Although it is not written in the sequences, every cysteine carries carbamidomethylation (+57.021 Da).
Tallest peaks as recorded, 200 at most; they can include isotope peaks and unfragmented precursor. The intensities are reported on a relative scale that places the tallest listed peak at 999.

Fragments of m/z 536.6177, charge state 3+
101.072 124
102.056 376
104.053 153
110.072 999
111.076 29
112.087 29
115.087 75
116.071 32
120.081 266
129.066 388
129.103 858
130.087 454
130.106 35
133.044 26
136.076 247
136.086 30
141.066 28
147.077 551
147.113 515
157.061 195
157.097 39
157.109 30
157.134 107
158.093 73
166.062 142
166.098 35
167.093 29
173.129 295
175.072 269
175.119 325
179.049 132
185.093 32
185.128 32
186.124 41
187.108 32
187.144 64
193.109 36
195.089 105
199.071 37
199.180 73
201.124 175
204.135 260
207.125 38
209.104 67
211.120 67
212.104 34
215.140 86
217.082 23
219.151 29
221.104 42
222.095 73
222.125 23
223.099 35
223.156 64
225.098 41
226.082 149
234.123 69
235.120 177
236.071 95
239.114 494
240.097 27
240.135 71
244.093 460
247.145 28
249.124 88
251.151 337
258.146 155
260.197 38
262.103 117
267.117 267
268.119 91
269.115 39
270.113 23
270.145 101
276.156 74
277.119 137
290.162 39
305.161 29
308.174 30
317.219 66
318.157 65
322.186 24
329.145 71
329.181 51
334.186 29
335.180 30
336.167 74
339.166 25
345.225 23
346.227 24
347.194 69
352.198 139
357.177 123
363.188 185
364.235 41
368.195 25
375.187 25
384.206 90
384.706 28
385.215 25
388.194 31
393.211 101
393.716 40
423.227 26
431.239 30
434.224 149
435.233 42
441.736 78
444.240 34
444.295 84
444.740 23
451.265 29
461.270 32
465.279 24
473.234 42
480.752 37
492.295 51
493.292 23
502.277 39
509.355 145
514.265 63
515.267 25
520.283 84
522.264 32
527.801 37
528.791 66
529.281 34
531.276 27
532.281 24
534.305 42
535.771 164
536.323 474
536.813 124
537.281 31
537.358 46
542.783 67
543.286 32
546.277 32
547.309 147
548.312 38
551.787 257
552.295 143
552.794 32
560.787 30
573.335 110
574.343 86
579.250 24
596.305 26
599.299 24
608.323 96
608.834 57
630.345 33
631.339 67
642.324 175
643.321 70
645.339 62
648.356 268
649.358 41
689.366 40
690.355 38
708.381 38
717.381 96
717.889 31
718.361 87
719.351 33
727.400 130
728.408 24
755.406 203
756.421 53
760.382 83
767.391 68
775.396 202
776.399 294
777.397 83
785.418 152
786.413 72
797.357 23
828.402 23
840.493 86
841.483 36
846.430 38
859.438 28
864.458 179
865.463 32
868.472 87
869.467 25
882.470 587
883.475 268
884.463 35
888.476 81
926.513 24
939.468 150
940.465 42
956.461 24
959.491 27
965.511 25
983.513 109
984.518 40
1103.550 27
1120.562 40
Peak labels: 110.072: imm(H), 129.103: y1-H2O, 882.470: y8, 147.077: a2, 147.113: y1, 239.114: internal-HT, 244.093: b3-H2O, 130.087: y1-NH3, 102.056: imm(E), 251.151: internal-IH, 173.129: internal-SL-CO, 175.072: b2, 648.356: y6, 883.475: y8 M+1, 551.787: y10-H2O++, 157.061: b2-H2O, 363.188: y3, 864.458: y8-H2O, 235.120: internal-PH, 201.124: internal-SL, 258.146: y2-H2O, 785.418: y7, 434.224: y4, 547.309: y5, 352.198: internal-IHT, 357.177: b4-H2O, 262.103: b3, 983.513: y9, 157.134: internal-LA-CO, 393.211: y7++, 717.381: y13++, 608.323: y11-H2O++, 384.206: y7-H2O++, 215.140: internal-TL, 441.736: y8++, 336.167: internal-HTP, 276.156: y2, 347.194: a4, 209.104: y4-NH3++, 211.120: internal-HT-CO, 631.339: y6-NH3, 318.157: internal-HTP-H2O, 187.144: internal-TL-CO, 223.156: internal-IH-CO, 221.104: internal-HT-H2O, 364.235: internal-LIH, 649.358: y6 M+1, 1120.562: y10, 393.716: y7++ M+1, 984.518: y9 M+1, 548.312: y5 M+1, 207.125: internal-PH-CO, 199.071: internal-SE-H2O, 480.752: b9++, 130.106: y1-H2O M+1, 630.345: y6-H2O, 522.264: b10-H2O++, 865.463: y8-H2O M+1, 185.128: internal-LA, 717.889: y13++ M+1, 560.787: y10++, 334.186: internal-IHT-H2O, 111.076: imm(H) M+1, 451.265: internal-SLIH, 384.706: y7-H2O++ M+1, 1103.550: y10-NH3, 531.276: b10++, 965.511: y9-H2O, 375.187: b4, 465.279: internal-LIHT, 217.082: internal-SE
Top hit: SSSLIHTPHTLASEK
Match probability: 99%
Chemical formula: C69H114N20O24 | Mass error: -0.1 ppm | Share of listed intensity explained: 54% | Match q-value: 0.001 | From protein: 5-methyltetrahydropteroyltriglutamate--homocysteine S-methyltransferase (met-8, Q1K5P6) | Location: 330-344 | Order not fixed by the main ion series: none

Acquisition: Material from Neurospora crassa was analysed. Proteins were proteolysed with trypsin. MS/MS acquired on Q Exactive.